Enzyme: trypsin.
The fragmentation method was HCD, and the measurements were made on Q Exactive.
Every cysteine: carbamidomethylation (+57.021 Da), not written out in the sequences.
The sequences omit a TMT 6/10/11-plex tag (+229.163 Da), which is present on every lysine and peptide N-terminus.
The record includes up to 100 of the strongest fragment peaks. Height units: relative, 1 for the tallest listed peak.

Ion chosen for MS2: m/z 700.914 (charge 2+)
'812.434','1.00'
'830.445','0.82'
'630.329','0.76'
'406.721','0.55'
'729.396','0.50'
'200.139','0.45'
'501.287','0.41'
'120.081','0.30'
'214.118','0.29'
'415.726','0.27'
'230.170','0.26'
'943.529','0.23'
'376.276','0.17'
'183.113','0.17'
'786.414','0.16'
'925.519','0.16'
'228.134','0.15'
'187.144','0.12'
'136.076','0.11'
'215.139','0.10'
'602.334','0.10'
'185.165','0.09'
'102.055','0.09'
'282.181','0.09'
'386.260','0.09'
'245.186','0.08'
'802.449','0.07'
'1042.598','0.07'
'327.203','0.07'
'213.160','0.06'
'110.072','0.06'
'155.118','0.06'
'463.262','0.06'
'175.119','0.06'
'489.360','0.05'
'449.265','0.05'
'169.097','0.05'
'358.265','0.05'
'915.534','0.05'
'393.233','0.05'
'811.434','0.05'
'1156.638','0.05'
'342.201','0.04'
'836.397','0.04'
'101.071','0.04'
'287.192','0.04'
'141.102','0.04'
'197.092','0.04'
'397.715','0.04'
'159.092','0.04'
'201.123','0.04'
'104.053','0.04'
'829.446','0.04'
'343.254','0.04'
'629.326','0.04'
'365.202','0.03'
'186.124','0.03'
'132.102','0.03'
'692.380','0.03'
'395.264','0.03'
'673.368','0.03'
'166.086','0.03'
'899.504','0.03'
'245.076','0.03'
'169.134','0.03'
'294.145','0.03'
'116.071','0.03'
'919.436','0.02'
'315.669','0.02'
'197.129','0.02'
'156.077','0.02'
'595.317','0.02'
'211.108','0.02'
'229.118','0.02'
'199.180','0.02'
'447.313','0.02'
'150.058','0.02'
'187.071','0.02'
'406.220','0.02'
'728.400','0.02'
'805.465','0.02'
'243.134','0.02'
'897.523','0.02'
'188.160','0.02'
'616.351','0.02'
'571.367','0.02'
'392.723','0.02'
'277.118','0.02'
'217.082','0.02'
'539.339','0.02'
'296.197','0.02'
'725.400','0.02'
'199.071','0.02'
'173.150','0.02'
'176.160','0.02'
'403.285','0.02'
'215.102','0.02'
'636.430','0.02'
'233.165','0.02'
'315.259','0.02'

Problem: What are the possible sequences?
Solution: GVDEVTIVNIL
ID confidence: 99%

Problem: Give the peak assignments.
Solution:
ion	m/z
y1	132.102
y2	245.186
b1	287.192
b2	386.260
b3	501.287
b4	630.329
b5	729.396
b6	830.445
b7	943.529
b8	1042.598
b9	1156.638
y3-NH3	342.201
b6-H2O	812.434
b7-H2O	925.519
a2	358.265
a4	602.334
a6	802.449
a7	915.534
int VT-H2O	183.113
int IV-CO	185.165
int VN-CO	186.124
int TI-CO	187.144
int TI-H2O	197.129
int NI-CO	200.139
int VT	201.123
int EV-H2O	211.108
int IV	213.160
int VN	214.118
int VD	215.102
int TI	215.139
int DE-CO	217.082
int NI	228.134
int EV	229.118
int DE	245.076
int IVN	327.203
E immonium	102.055
whole tag	230.170